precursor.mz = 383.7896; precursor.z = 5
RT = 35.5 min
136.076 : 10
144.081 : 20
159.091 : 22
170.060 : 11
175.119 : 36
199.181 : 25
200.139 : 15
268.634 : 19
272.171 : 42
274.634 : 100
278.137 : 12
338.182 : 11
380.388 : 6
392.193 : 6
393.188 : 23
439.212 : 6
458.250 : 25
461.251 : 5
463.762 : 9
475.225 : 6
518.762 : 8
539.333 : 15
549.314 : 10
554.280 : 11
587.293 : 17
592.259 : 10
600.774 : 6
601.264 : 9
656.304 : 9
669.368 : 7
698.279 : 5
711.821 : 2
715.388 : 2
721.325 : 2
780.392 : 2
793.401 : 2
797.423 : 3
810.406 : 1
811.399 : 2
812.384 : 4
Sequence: QREWDREAEKEWPR (confidence 90%)
Modifications: none; Theoretical neutral mass: 1913.9133 Da; Cleavages seen: 5 of 13; Source protein: Zinc finger CCCH domain-containing protein 13 (Zc3h13, E9Q784); Residues: 1385-1398; Species: Mus musculus; Neutral mass: 1913.912 Da; Order not shown by the fragments: Q1-E9
Fragment assignments:
Imm-W	159.09
y1+	175.12
y2+	272.17
precursor-NH3^5	380.39
y3+	458.25
y4+	587.29
b9-NH3++	592.26
b9++	600.77
b10-NH3++	656.30
y5+	715.39

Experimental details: Organism(s): Mus musculus. Experimental condition: material: nuclear extract; extract: GFP-trap immunoprecipitate. Peptides were produced with trypsin as the protease. Run on Q Exactive HF-X, fragmented with HCD.